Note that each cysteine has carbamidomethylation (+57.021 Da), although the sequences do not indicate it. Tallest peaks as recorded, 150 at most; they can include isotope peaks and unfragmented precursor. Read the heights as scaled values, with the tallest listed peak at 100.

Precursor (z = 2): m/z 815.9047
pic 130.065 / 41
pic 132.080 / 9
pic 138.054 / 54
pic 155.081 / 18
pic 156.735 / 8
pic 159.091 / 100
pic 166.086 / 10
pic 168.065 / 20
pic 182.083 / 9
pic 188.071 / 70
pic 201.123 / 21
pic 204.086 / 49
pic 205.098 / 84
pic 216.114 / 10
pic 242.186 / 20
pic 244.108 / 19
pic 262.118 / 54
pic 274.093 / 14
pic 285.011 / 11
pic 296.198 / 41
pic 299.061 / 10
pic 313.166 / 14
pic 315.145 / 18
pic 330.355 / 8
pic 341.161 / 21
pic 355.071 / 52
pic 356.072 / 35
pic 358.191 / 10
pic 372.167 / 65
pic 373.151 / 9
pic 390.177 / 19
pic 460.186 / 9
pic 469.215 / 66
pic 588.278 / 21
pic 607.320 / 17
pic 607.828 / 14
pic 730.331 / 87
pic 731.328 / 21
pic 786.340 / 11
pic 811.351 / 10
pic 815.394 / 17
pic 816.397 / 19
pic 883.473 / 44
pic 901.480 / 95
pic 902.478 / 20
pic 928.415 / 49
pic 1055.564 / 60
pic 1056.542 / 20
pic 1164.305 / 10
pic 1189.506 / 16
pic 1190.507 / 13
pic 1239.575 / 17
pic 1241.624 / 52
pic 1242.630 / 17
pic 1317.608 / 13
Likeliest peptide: ISIKPTCTPGWQGW
Confidence: 0.99
Modified residues: only the fixed ones
Molecular formula: C75H111N19O20S
Theoretical neutral mass: 1629.7973 Da
Error: -1.5 ppm
Share of listed intensity explained: 61%
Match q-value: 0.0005
Cleavage: one end was not made by the enzyme
Order not fixed by the main ion series: I1-S2, P5-T8, P9-G10
Annotated peaks: 159.09 [immonium W], 901.48 [b8], 730.33 [y6], 205.10 [y1], 469.22 [internal-PGWQ], 372.17 [y3-H2O], 1055.56 [b10], 262.12 [y2], 1241.62 [b11], 883.47 [b8-H2O], 296.20 [b3-H2O], 731.33 [y6 isotope], 341.16 [internal-PGW], 201.12 [b2], 902.48 [b8 isotope], 242.19 [internal-IK], 390.18 [y3], 244.11 [y2-H2O], 155.08 [internal-PG], 315.15 [internal-WQ], 1242.63 [b11 isotope], 1189.51 [y10], 1190.51 [y10 isotope], 1317.61 [y11], 373.15 [y3-NH3], 460.19 [internal-PTCT]

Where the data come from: Peptides were generated by digestion with chymotrypsin. Spectra from Q Exactive, fragmentation method HCD.